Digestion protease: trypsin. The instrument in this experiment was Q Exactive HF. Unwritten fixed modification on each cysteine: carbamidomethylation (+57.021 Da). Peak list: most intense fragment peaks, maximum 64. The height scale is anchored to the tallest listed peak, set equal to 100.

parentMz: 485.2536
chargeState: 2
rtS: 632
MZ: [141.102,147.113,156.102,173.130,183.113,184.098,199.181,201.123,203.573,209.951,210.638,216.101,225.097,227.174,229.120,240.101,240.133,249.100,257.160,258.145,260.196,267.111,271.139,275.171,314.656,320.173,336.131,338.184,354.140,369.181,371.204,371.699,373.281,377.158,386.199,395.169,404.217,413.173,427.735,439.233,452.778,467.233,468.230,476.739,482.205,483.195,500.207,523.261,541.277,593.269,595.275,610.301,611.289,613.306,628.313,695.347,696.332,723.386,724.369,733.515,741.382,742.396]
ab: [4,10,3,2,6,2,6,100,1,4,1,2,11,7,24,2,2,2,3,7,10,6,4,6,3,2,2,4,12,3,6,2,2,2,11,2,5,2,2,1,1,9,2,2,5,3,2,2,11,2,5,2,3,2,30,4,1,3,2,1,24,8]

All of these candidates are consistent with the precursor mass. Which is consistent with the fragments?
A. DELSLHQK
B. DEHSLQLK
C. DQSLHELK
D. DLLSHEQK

D
How many b and y ions match? 4 for A, 3 for B, 3 for C and 12 for D.

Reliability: confident, 99%
Annotated peaks:
m/z 147.11: y1+
m/z 275.17: y2+
m/z 404.22: y3+
m/z 541.28: y4+
m/z 271.14: y4++
m/z 628.31: y5+
m/z 314.66: y5++
m/z 741.38: y6+
m/z 371.20: y6++
m/z 427.74: y7++
m/z 229.12: b2+
m/z 695.35: b6+
m/z 257.16: y2-H2O+
m/z 258.15: y2-NH3+
m/z 386.20: y3-H2O+
m/z 523.26: y4-H2O+
m/z 610.30: y5-H2O+
m/z 611.29: y5-NH3+
m/z 723.39: y6-H2O+
m/z 724.37: y6-NH3+
m/z 201.12: a2+
m/z 476.74: precursor-NH3++
m/z 199.18: internal-LL-CO
m/z 225.10: internal-SH
m/z 227.17: internal-LL
m/z 249.10: internal-HE-H2O
m/z 267.11: internal-HE
m/z 320.17: internal-LSH-H2O
m/z 336.13: internal-SHE-H2O
m/z 338.18: internal-LSH
m/z 354.14: internal-SHE
m/z 377.16: internal-HEQ-H2O
m/z 395.17: internal-HEQ
m/z 482.21: internal-SHEQ